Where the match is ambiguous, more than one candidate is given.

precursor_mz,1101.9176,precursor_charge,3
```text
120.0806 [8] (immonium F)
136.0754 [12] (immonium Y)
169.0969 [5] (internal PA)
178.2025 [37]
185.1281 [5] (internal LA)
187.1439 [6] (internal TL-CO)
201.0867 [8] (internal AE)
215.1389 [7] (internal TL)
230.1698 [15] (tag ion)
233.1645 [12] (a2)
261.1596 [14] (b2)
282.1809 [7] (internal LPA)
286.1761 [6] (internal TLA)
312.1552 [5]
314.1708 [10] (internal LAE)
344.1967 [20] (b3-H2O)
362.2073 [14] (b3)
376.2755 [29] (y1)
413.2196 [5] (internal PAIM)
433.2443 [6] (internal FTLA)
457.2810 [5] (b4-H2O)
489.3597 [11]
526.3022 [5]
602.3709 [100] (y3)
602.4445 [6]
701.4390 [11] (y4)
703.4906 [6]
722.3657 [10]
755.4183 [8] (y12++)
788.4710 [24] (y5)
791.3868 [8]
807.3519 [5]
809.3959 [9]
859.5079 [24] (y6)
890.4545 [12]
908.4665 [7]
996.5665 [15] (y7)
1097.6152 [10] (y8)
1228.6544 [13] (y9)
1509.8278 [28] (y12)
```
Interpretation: LFTLAESLGGYESLAELPAIMTHASVPEK(tmt) (90%)
Chemical formula: C147[13C]4H240N33[15N]O46S | Calculated mass: 3302.7311 Da | Explained intensity: 78% | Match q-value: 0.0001 | Protein: Cystathionine gamma-lyase (Cth, Q8VCN5) | Position in protein: 333-361 | Taxon: Mus musculus | Measured neutral mass: 3302.731 Da | Residues the ladder does not order: L1-F2, L4-L17, P18-I20, P27-E28

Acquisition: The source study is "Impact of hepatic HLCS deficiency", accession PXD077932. Sample: Mus musculus. Sample details: run type: fraction series; material: liver; genotype: Hlcs floxed; time: 24 h fasted; tmt mix: eGFP-injected control and iCre-injected Hlcs liver knockout; fraction: 9. The protease used was trypsin. Acquired on Orbitrap Fusion Lumos with HCD.